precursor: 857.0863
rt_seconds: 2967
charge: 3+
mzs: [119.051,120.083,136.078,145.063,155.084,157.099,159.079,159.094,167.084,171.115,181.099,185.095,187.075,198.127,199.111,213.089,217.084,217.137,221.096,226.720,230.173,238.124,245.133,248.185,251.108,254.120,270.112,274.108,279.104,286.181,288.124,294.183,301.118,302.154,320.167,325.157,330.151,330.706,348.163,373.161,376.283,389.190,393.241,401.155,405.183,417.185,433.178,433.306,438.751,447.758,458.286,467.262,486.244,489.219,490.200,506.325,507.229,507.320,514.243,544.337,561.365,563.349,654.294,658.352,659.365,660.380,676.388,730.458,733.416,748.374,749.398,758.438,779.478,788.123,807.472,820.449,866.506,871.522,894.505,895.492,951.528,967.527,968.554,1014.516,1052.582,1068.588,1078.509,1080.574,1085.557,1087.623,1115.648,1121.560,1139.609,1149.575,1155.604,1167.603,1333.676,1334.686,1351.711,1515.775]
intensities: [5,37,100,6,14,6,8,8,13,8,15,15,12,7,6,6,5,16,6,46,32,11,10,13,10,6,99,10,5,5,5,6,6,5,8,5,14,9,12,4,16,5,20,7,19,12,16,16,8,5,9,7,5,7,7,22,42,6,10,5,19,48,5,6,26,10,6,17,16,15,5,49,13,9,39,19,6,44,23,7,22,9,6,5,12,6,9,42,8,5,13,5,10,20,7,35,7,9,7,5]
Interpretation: (+229.16)-YLGPFSGESPSYLTGEFPGDYG [strong]
Calculated mass: 2568.1899 Da
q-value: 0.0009
Measured neutral mass: 2568.237 Da
Termini: one end was not made by the enzyme
Order taken from the database: P4-F5, P10-G22
Peaks accounted for:
immonium F	120.083
immonium Y	136.078
y(2)-H2O	221.096
whole tag	230.173
PGD internal	270.112
SGE internal	274.108
TGE internal	288.124
GPF internal	302.154
PSY-H2O internal	330.151
PSY internal	348.163
GPFS internal	389.190
b(1)	393.241
FPGD internal	417.185
PGDY internal	433.178
y(5)-H2O	490.200
b(2)	506.325
b(2) isotope	507.320
b(3)	563.349
a(5)	779.478
b(5)	807.472
a(6)	866.506
b(6)	894.505
b(7)	951.528
a(8)	1052.582
b(8)	1080.574
a(9)	1139.609
b(9)	1167.603
b(11)-H2O	1333.676
b(11)-H2O isotope	1334.686

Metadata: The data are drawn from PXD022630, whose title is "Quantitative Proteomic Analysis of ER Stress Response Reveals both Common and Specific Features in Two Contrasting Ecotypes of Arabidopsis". Sample: Arabidopsis thaliana. Conditions of this sample: material: whole seedlings. Cleaved with trypsin. Instrument used: Q Exactive. Fragmentation used: HCD.